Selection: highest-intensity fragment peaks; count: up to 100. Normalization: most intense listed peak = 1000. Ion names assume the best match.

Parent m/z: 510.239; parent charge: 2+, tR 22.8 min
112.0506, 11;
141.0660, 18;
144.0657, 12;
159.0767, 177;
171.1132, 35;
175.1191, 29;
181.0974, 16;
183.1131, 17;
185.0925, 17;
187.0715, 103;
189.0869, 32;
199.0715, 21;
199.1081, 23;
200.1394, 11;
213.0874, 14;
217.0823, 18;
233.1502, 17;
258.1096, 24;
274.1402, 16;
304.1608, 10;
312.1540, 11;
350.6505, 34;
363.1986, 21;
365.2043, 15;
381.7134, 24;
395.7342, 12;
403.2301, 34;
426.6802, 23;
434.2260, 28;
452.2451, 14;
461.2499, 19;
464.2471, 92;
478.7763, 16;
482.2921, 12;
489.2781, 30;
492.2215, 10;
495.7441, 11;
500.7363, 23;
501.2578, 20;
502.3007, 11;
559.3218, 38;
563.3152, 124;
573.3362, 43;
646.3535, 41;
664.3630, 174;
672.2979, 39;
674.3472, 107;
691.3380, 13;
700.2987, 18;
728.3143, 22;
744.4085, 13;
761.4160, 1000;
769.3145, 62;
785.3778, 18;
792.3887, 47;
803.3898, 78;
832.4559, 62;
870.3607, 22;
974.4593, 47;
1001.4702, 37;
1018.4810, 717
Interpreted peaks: 674.35 [y6] | 803.39 [y7] | 559.32 [y5] | 403.23 [y3] | 189.09 [a2] | 175.12 [y1] | 199.07 [b2-H2O] | 785.38 [y7-H2O] | 217.08 [b2] | 502.30 [y4] | 304.16 [y2]
Best hit: DTEDGVVER
Confidence: fairly high, 90%
Monoisotopic mass: 1018.4567 Da; Explained intensity: 10%; Cleavages seen: 7 of 8; Neutral mass: 1018.463 Da

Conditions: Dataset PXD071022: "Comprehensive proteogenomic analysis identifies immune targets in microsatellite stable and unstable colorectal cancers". The sample was prepared from Homo sapiens. Conditions of this sample: material: primary tumor tissue (colon); clinical group: colorectal adenocarcinoma; extract: HLA class I peptides (W6/32 immunoprecipitation). No protease was added before measurement. The mass spectrometer used for acquisition was Orbitrap Ascend.